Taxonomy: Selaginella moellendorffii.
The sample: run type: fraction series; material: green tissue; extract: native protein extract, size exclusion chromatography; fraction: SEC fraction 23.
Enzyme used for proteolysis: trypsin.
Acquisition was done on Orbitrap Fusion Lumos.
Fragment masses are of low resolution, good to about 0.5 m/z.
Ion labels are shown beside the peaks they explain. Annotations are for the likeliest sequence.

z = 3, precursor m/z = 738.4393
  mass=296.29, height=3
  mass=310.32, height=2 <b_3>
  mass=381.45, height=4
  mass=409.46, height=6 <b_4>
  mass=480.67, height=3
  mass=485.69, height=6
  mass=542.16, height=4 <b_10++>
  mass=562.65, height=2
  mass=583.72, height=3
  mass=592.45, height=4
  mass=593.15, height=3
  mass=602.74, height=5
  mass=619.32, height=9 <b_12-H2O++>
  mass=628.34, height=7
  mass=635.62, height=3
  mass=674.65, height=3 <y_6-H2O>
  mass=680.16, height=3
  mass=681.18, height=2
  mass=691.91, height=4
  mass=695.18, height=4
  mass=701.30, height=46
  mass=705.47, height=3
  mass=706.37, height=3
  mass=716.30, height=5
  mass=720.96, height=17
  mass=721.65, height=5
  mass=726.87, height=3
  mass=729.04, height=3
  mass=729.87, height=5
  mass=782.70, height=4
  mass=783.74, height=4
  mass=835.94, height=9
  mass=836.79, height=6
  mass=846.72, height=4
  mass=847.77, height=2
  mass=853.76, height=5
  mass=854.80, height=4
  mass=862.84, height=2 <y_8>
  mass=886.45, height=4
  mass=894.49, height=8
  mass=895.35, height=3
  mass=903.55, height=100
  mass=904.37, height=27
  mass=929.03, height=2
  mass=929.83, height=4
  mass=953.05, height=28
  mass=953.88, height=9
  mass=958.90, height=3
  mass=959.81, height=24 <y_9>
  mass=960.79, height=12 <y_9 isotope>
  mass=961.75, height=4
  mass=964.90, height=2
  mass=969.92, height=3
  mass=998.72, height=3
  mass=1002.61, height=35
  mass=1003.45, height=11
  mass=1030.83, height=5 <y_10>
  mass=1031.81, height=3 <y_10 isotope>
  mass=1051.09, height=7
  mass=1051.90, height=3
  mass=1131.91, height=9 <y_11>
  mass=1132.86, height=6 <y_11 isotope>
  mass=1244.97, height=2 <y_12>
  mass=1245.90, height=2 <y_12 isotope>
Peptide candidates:
  LPVVPQVVHLTAPVALFGVEK (99%)
PTMs: none
Elemental formula: C106H173N25O26
Error: -1.0 ppm
Share of listed intensity explained: 17%
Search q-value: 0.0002
Order taken from the database: L1-V3, P5-H9, V14-K21